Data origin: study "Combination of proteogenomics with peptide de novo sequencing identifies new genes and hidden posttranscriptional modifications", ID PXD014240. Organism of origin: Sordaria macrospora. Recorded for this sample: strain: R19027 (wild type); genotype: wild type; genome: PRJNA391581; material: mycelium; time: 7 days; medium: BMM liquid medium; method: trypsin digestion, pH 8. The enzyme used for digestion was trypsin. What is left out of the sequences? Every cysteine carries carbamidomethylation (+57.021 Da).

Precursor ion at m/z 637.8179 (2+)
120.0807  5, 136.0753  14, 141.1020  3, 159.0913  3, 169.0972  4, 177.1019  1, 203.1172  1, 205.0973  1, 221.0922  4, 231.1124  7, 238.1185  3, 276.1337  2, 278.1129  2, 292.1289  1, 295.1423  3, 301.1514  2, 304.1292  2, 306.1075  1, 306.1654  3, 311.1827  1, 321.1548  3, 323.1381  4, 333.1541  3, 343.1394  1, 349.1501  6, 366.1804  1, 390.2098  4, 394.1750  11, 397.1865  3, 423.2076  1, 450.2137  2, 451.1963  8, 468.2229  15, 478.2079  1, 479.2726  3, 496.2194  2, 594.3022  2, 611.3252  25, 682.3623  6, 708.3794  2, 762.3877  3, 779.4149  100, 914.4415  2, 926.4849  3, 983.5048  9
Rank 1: AGYGFPAPGRPNA [99%]
Modifications: none; Formula: C58H83N17O16; Calculated mass: 1273.6204 Da; Mass error: +0.7 ppm; Cleavages seen: 6 of 12; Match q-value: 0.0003; Source protein: Dihydroneopterin aldolase/epimerase domain-containing protein (SMACR_04808, A0A8S8ZRG6); Residues: 293-305; Neutral mass: 1273.621 Da; Residues the ladder does not order: A1-Y3, P8-R10, P11-A13
Annotation:
779.4149,y8
611.3252,y6
468.2229,a5
136.0753,immonium Y
983.5048,y10
349.1501,b4
682.3623,y7
120.0807,immonium F
390.2098,y8^2+
169.0972,int. PA
221.0922,int. GY
306.1654,y6^2+
926.4849,y9
479.2726,int. PAPGR
141.1020,int. PA-28
321.1548,a4
762.3877,y8-17
278.1129,int. GYG
594.3022,y6-17
496.2194,b5
301.1514,y3
205.0973,int. GF
292.1289,b3
311.1827,int. PGR
177.1019,int. GF-28
478.2079,b5-18